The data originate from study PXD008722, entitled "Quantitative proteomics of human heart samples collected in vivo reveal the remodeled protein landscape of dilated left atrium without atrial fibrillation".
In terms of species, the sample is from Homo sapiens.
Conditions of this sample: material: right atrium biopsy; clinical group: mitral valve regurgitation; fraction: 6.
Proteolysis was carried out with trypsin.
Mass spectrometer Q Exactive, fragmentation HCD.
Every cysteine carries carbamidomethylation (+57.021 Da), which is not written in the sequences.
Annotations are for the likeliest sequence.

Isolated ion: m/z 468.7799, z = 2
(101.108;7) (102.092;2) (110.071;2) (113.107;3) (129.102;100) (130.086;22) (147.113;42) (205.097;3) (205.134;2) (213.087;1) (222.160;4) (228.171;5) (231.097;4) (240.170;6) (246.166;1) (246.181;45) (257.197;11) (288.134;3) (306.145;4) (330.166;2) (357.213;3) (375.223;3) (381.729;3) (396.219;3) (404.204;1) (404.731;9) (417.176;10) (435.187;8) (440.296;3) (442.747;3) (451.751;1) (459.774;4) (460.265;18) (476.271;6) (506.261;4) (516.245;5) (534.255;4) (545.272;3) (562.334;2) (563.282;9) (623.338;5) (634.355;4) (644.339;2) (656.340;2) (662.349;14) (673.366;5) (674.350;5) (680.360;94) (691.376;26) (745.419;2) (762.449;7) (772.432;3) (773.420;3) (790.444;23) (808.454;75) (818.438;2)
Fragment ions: a1 at 101.108 | y1-H2O at 129.102 | y1-NH3 at 130.086 | y1 at 147.113 | int(GF) at 205.097 | int(TE-H2O) at 213.087 | y2-H2O at 228.171 | int(TE) at 231.097 | b2-NH3 at 240.170 | y2 at 246.181 | b2 at 257.197 | int(GFT-H2O) at 288.134 | int(GFT) at 306.145 | int(TEV) at 330.166 | y3-H2O at 357.213 | y3 at 375.223 | y7-NH3 2+ at 396.219 | y7 2+ at 404.731 | int(GFTE) at 435.187 | precursor-H2O 2+ at 459.774 | precursor-NH3 2+ at 460.265 | y4 at 476.271 | b5 at 562.334 | y5 at 623.338 | y6-H2O at 662.349 | b6-H2O at 673.366 | b6-NH3 at 674.350 | y6 at 680.360 | b6 at 691.376 | a7 at 762.449 | b7-H2O at 772.432 | b7-NH3 at 773.420 | b7 at 790.444 | y7 at 808.454
Top hit: KKGFTEVK (confidence 0.99)
PTMs: none
Backbone bonds with an ion: 7 of 7
From protein: Caldesmon (CALD1, Q05682)
Stretches of unproven order: none